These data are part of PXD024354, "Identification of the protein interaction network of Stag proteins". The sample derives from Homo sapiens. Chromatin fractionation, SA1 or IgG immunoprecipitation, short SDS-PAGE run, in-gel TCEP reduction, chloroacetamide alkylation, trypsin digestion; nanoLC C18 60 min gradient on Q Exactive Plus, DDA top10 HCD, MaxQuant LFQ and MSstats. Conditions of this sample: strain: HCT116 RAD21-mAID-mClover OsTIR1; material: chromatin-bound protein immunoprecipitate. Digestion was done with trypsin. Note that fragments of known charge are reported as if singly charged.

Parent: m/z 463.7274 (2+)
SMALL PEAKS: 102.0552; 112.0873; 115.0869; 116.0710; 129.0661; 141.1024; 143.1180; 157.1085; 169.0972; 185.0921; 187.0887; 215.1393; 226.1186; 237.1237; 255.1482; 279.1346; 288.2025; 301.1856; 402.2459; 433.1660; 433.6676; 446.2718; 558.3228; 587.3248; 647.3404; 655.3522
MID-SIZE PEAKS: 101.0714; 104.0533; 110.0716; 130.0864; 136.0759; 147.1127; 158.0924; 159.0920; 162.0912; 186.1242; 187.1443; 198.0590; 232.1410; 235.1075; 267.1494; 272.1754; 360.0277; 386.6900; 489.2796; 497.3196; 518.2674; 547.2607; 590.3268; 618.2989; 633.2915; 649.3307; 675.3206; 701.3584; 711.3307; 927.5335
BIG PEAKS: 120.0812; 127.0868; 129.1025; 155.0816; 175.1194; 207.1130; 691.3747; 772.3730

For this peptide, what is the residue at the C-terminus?
Arginine, i.e. R.

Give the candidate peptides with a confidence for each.
GPPGAWEGR (99%)

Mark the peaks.
m/z 175.1194: y1 +R
m/z 232.1410: y2 +G
m/z 547.2607: y4 +WE
m/z 618.2989: y5 +A
m/z 675.3206: y6 +G
m/z 772.3730: y7 +P
m/z 386.6900: y7(2+)
m/z 155.0816: b2 +GP
m/z 157.1085: y1-H2O
m/z 158.0924: y1-NH3
m/z 127.0868: a2
m/z 226.1186: int PGA
m/z 102.0552: immonium E
m/z 112.0873: immonium R-NH3
m/z 159.0920: immonium W

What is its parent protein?
pre-mRNA 3' end processing protein WDR33 (WDR33, Q9C0J8), residues 1072 to 1080.

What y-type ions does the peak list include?
y1, y2, y4, y5, y6 and y7.

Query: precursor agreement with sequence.
We calculate m/z 463.7276, so the error is -0.4 ppm.